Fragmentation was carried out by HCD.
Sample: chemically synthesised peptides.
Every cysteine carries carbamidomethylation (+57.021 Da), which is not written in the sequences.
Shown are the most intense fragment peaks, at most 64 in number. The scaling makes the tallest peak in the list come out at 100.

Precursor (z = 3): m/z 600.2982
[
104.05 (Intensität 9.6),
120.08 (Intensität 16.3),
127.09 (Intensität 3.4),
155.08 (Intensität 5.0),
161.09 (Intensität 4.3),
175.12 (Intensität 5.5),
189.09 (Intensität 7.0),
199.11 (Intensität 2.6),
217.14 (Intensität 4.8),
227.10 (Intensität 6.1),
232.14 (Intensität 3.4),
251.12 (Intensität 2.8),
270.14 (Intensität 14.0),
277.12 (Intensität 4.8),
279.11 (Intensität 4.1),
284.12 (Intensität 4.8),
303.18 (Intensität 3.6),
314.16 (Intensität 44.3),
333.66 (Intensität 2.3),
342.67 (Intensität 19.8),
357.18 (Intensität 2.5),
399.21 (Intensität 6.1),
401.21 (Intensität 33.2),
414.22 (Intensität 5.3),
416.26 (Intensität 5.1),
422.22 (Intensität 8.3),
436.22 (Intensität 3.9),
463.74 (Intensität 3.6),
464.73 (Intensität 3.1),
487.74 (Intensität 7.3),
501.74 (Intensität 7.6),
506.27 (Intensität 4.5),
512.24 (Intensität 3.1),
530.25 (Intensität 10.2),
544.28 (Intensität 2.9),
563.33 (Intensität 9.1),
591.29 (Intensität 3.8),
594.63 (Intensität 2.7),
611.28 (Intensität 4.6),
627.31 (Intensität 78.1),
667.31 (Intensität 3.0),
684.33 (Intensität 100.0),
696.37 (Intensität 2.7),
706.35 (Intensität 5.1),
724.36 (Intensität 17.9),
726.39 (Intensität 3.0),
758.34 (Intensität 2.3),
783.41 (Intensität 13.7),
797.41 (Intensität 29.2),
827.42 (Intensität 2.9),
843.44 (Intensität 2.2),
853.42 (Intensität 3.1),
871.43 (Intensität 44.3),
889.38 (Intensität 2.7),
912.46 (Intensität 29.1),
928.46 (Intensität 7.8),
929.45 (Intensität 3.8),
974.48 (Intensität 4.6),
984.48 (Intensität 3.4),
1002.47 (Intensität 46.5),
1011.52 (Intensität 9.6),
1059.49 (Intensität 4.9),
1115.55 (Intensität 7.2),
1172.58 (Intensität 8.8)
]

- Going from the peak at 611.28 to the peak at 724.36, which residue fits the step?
  The residue mass of leucine or isoleucine (L/I) is 113.08, which matches the gap of 113.08.

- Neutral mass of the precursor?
  1797.873 Da = 3 × (m/z − 1.00728).

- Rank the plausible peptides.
  ALSHDSIFMLGPEPER, probability 99%

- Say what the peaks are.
  - M immonium, 104.05
- F immonium, 120.08
- int GP-CO, 127.09
- int GP, 155.08
- y1, 175.12
- int PE-CO, 199.11
- int PE, 227.10
- int FM-CO, 251.12
- int FM, 279.11
- int GPE, 284.12
- y5^2, 314.16
- y6-H2O^2, 333.66
- y6^2, 342.67
- y7^2, 399.21
- y3, 401.21
- b8^2, 436.22
- y8^2, 464.73
- b9^2, 501.74
- y4-H2O, 512.24
- y4, 530.25
- b6, 611.28
- y5, 627.31
- y6-NH3, 667.31
- y6, 684.33
- a7, 696.37
- b7-H2O, 706.35
- b7, 724.36
- y7, 797.41
- b8-H2O, 853.42
- b8, 871.43
- y8, 928.46
- a9, 974.48
- b9, 1002.47
- b10, 1115.55
- b11, 1172.58